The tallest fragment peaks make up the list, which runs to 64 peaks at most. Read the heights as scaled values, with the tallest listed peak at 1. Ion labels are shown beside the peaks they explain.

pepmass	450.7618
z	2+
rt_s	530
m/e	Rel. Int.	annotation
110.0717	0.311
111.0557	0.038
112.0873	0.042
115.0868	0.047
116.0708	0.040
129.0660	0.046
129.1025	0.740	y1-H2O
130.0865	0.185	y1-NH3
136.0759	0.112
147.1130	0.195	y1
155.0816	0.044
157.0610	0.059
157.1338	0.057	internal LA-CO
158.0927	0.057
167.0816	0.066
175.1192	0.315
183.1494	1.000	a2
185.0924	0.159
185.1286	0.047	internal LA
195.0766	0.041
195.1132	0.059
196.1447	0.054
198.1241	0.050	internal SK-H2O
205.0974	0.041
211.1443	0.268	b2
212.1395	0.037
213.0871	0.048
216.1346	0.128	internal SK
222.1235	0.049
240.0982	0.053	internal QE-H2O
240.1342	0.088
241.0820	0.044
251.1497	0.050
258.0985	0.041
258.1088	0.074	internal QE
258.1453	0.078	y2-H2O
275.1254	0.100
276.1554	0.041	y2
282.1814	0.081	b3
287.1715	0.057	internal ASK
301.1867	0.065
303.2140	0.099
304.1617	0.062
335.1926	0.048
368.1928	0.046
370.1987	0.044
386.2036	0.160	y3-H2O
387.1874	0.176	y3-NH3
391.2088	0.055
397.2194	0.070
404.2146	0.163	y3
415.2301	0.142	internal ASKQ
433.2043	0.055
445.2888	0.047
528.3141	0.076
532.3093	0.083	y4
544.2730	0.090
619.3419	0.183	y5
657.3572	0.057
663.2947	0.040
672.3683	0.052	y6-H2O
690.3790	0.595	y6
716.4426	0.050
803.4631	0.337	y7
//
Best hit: PLASKQEK (confidence 0.99)
Modifications: none
Monoisotopic mass: 899.5076 Da
Mass error: +1.6 ppm
Share of listed intensity explained: 63%
Bond coverage: 7 of 7
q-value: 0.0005
Specificity: one end was not made by the enzyme
Residues the ladder does not order: none

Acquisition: The biological material was derived from Mus musculus. Conditions of this sample: strain: C57BL/6J; material: isolated lung alveolar type 2 cells; genotype: wild type (WT/CreERT). Protease used: trypsin. These are HCD spectra acquired on Q Exactive HF.